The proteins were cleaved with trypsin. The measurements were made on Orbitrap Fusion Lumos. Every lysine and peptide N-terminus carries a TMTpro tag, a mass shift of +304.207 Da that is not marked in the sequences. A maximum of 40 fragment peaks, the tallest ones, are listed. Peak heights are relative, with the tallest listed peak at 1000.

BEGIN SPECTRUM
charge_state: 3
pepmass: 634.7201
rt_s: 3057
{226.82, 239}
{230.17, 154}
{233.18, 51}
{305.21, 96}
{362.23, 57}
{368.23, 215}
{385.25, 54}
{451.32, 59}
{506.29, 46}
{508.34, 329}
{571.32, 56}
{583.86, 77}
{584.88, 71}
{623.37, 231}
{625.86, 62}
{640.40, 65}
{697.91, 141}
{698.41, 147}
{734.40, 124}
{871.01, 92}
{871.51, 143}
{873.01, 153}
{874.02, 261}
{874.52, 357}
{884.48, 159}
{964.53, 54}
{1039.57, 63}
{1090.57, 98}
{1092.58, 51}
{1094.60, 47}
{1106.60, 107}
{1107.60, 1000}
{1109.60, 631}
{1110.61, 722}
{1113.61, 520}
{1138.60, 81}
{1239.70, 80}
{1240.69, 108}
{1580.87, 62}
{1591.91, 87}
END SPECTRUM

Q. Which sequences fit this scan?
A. SNLDKIN[+0.9840]GK, probability 0.99

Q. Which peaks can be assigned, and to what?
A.
y2	508.34
y3	623.37
b7²⁺ 13C	698.41
b7²⁺	697.91
b4	734.40
tag ion	305.21
b5²⁺	583.86
y5²⁺	584.88
b6²⁺	640.40
y1	451.32
b2	506.29

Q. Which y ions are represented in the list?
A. y1, y2, y3 and y5.

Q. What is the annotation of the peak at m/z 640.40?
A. m/z 640.40 = b6²⁺; the first 6 residues (SNLDKI), charge 2+.

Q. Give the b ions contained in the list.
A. b2, b4, b5, b6 and b7.

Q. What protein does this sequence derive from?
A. histidine kinase (cheA, Q6MHS1), residues 483 to 491.